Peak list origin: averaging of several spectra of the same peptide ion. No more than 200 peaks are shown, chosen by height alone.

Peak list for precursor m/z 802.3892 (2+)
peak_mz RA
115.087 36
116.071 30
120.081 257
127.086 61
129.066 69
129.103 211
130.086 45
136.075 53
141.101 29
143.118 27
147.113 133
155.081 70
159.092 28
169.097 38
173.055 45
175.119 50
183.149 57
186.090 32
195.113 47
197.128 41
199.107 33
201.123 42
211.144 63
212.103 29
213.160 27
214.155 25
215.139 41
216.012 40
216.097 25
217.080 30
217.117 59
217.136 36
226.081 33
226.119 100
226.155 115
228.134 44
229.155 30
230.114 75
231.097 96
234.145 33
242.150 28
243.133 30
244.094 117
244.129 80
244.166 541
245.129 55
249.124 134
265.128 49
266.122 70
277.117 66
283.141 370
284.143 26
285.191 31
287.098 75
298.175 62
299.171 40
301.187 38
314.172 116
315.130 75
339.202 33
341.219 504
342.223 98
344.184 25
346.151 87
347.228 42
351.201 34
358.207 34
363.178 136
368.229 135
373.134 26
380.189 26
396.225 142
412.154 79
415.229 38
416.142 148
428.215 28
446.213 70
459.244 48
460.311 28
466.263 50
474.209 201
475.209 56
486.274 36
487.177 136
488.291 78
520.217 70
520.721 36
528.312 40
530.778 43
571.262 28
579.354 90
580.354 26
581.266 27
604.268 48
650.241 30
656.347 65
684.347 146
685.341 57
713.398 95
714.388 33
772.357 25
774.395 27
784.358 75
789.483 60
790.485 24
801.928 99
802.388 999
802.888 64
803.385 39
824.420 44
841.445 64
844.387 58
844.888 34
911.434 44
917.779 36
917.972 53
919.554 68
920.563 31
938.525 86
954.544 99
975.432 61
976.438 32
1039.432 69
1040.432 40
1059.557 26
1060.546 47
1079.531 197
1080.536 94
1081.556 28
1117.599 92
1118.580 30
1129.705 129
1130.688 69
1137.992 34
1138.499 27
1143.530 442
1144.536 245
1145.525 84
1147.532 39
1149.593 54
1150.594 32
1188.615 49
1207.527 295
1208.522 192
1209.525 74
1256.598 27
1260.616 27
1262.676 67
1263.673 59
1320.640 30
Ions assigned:
| m/z | ion |
|---|---|
| 147.113 | y1 +K |
| 244.166 | y2 +P |
| 358.207 | y3 +N |
| 415.229 | y4 +G |
| 528.312 | y5 +L |
| 713.398 | y7 +GQ |
| 841.445 | y8 +Q |
| 954.544 | y9 +L |
| 1117.599 | y10 +Y |
| 1188.615 | y11 +A |
| 173.055 | b1 +[Carbamyl]-E |
| 287.098 | b2 +N |
| 416.142 | b3 +E |
| 487.177 | b4 +A |
| 650.241 | b5 +Y |
| 129.103 | y1-18 |
| 130.086 | y1-17 |
| 226.155 | y2-18 |
| 824.420 | y8-17 |
| 802.388 | precursor(2+) |
| 136.075 | immonium Y |
| 802.888 | precursor(2+) 13C |
| 803.385 | precursor(2+) 13C2 |
Candidate: [Carbamyl]-ENEAYLQGQLGNPK
Confidence: almost certain, 99%
Modifications: carbamylation on the N-terminus | Formula: C68H106N20O25 | Theoretical neutral mass: 1602.7638 Da | Bonds covered: 12 of 13 | Stretches of unproven order: G8-Q9

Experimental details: This sample is of Escherichia coli origin. Spectra were acquired by HCD fragmentation.